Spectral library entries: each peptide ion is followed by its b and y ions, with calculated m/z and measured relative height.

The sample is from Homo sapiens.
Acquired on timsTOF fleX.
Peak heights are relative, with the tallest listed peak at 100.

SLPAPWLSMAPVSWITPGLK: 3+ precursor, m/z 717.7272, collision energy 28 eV
```
260.197 = 6 "y(2)"
298.176 = 19 "b(3)"
314.705 = 9 "y(6)++"
317.218 = 9 "y(3)"
369.213 = 24 "b(4)"
407.745 = 17 "y(7)++"
414.271 = 46 "y(4)"
451.261 = 6 "y(8)++"
466.266 = 8 "b(5)"
515.319 = 67 "y(5)"
549.321 = 100 "y(10)++"
584.840 = 36 "y(11)++"
628.403 = 70 "y(6)"
650.360 = 6 "y(12)++"
652.345 = 20 "b(6)"
693.876 = 17 "y(13)++"
750.418 = 9 "y(14)++"
765.429 = 24 "b(7)"
814.482 = 47 "y(7)"
843.458 = 7 "y(15)++"
852.461 = 23 "b(8)"
891.984 = 27 "y(16)++"
901.514 = 69 "y(8)"
927.503 = 6 "y(17)++"
976.029 = 75 "y(18)++"
983.502 = 19 "b(9)"
1000.583 = 21 "y(9)"
1054.539 = 36 "b(10)"
1097.635 = 43 "y(10)"
1168.672 = 9 "y(11)"
1250.660 = 7 "b(12)"
1299.713 = 3 "y(12)"
1337.692 = 8 "b(13)"
1386.745 = 3 "y(13)"
1499.829 = 4 "y(14)"
1523.771 = 5 "b(14)"
```

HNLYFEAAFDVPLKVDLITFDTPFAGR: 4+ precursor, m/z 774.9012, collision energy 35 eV
```
264.632 = 34 "b(4)++"
303.178 = 17 "y(3)"
402.687 = 31 "b(6)++"
455.725 = 31 "y(8)++"
473.725 = 34 "b(8)++"
506.248 = 61 "y(9)++"
528.257 = 24 "b(4)"
547.299 = 100 "y(5)"
604.772 = 26 "b(10)++"
648.346 = 32 "y(6)"
654.306 = 32 "b(11)++"
675.325 = 29 "b(5)"
763.373 = 41 "y(7)"
804.367 = 64 "b(6)"
875.405 = 4 "b(7)"
910.442 = 38 "y(8)"
930.470 = 56 "b(16)++"
946.442 = 29 "b(8)"
987.012 = 43 "b(17)++"
1002.544 = 4 "y(18)++"
1011.489 = 31 "y(9)"
1043.554 = 34 "b(18)++"
1093.510 = 18 "b(9)"
1094.078 = 32 "b(19)++"
1111.596 = 42 "y(20)++"
1124.573 = 11 "y(10)"
1208.537 = 37 "b(10)"
1307.605 = 17 "b(11)"
```

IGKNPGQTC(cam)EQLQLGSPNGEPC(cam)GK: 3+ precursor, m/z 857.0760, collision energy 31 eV
```
461.218 = 50 "y(4)"
558.261 = 53 "y(11)++"
567.325 = 100 "b(6)"
590.260 = 43 "y(5)"
647.282 = 49 "y(6)"
695.383 = 68 "b(7)"
727.856 = 72 "b(13)++"
742.862 = 45 "y(14)++"
784.398 = 34 "b(14)++"
856.425 = 64 "b(16)++"
858.377 = 84 "y(8)"
945.409 = 58 "y(9)"
961.973 = 51 "b(18)++"
1002.431 = 27 "y(10)"
1055.005 = 48 "b(20)++"
1078.989 = 63 "y(20)++"
1326.647 = 12 "b(12)"
```

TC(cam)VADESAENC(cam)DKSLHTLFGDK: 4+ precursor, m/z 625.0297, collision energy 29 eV
```
262.086 = 49 "b(2)"
319.161 = 34 "y(3)"
361.154 = 66 "b(3)"
409.214 = 51 "y(7)++"
432.191 = 33 "b(4)"
466.230 = 33 "y(4)"
547.218 = 47 "b(5)"
573.319 = 53 "y(10)++"
579.314 = 37 "y(5)"
630.833 = 72 "y(11)++"
676.261 = 53 "b(6)"
680.361 = 27 "y(6)"
710.848 = 33 "y(12)++"
763.293 = 28 "b(7)"
767.870 = 49 "y(13)++"
817.420 = 61 "y(7)"
832.391 = 100 "y(14)++"
834.330 = 49 "b(8)"
867.909 = 77 "y(15)++"
909.375 = 42 "b(16)++"
911.425 = 46 "y(16)++"
930.504 = 49 "y(8)"
963.372 = 28 "b(9)"
975.947 = 61 "y(17)++"
1016.441 = 47 "b(18)++"
1017.536 = 53 "y(9)"
1033.460 = 49 "y(18)++"
1068.979 = 48 "y(19)++"
1145.631 = 6 "y(10)"
1420.689 = 41 "y(12)"
```

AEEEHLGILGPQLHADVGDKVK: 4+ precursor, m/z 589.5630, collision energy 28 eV
```
298.619 = 34 "b(5)++"
330.130 = 13 "b(3)"
374.276 = 19 "y(3)"
440.214 = 19 "b(8)++"
484.762 = 20 "y(9)++"
496.756 = 23 "b(9)++"
525.267 = 22 "b(10)++"
546.325 = 9 "y(5)"
596.231 = 18 "b(5)"
605.333 = 25 "y(11)++"
637.822 = 20 "b(12)++"
645.393 = 9 "y(6)"
653.859 = 62 "y(12)++"
682.370 = 100 "y(13)++"
694.364 = 22 "b(13)++"
709.315 = 12 "b(6)"
738.912 = 3 "y(14)++"
760.420 = 24 "y(7)"
766.337 = 72 "b(7)"
795.454 = 15 "y(15)++"
798.412 = 10 "b(15)++"
823.965 = 37 "y(16)++"
831.457 = 19 "y(8)"
855.926 = 18 "b(16)++"
879.421 = 53 "b(8)"
880.507 = 26 "y(17)++"
968.516 = 9 "y(9)"
992.505 = 23 "b(9)"
1049.526 = 15 "b(10)"
1081.600 = 13 "y(10)"
1387.722 = 2 "b(13)"
```

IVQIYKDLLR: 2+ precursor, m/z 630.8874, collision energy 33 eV
```
288.203 = 32 "y(2)"
341.218 = 65 "b(3)"
401.287 = 34 "y(3)"
454.302 = 72 "b(4)"
516.314 = 61 "y(4)"
617.366 = 20 "b(5)"
644.409 = 41 "y(5)"
807.472 = 100 "y(6)"
920.556 = 56 "y(7)"
973.572 = 30 "b(8)"
1048.615 = 43 "y(8)"
1086.656 = 12 "b(9)"
1147.683 = 21 "y(9)"
```

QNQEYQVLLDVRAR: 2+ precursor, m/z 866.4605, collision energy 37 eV
```
243.109 = 92 "b(2)"
246.156 = 68 "y(2)"
371.167 = 71 "b(3)"
500.210 = 100 "b(4)"
501.326 = 44 "y(4)"
616.353 = 26 "y(5)"
663.273 = 63 "b(5)"
729.437 = 49 "y(6)"
791.332 = 51 "b(6)"
842.521 = 43 "y(7)"
890.400 = 45 "b(7)"
941.589 = 48 "y(8)"
1003.484 = 54 "b(8)"
1069.648 = 79 "y(9)"
1116.568 = 23 "b(9)"
1232.711 = 61 "y(10)"
1330.664 = 68 "b(11)"
1361.754 = 9 "y(11)"
1489.812 = 41 "y(12)"
```

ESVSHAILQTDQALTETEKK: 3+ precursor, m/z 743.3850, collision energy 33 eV
```
483.256 = 69 "b(9)++"
505.298 = 50 "y(4)"
524.288 = 62 "y(9)++"
540.241 = 61 "b(5)"
591.293 = 64 "b(11)++"
611.278 = 31 "b(6)"
634.341 = 83 "y(5)"
655.323 = 70 "b(12)++"
690.841 = 83 "b(13)++"
696.354 = 62 "y(12)++"
724.362 = 52 "b(7)"
735.388 = 41 "y(6)"
747.383 = 69 "b(14)++"
752.896 = 74 "y(13)++"
797.907 = 91 "b(15)++"
809.438 = 63 "y(14)++"
837.446 = 62 "b(8)"
848.472 = 80 "y(7)"
913.486 = 100 "y(16)++"
965.505 = 71 "b(9)"
1006.537 = 50 "y(18)++"
1041.521 = 40 "b(19)++"
1050.053 = 69 "y(19)++"
1162.595 = 34 "y(10)"
1181.580 = 11 "b(11)"
```

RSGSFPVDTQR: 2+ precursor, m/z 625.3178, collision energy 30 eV
```
404.225 = 42 "y(3)"
535.262 = 100 "b(5)"
715.373 = 8 "y(6)"
846.410 = 36 "b(8)"
949.474 = 42 "y(8)"
1093.527 = 33 "y(10)"
```

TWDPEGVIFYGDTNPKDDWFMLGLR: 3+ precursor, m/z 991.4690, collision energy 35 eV
```
403.161 = 97 "b(3)"
629.257 = 25 "b(5)"
686.278 = 69 "b(6)"
785.346 = 56 "b(7)"
898.430 = 28 "b(8)"
964.454 = 75 "y(16)++"
1037.988 = 82 "y(17)++"
1094.530 = 100 "y(18)++"
1285.623 = 39 "y(22)++"
1343.102 = 57 "b(23)++"
1343.136 = 79 "y(23)++"
```

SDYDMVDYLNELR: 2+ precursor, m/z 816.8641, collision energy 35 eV
```
366.130 = 18 "b(3)"
417.246 = 22 "y(3)"
481.157 = 26 "b(4)"
531.289 = 100 "y(4)"
612.197 = 28 "b(5)"
644.373 = 21 "y(5)"
711.265 = 60 "b(6)"
807.436 = 46 "y(6)"
922.463 = 57 "y(7)"
989.356 = 31 "b(8)"
1021.531 = 20 "y(8)"
1102.440 = 9 "b(9)"
1152.572 = 16 "y(9)"
1267.599 = 21 "y(10)"
```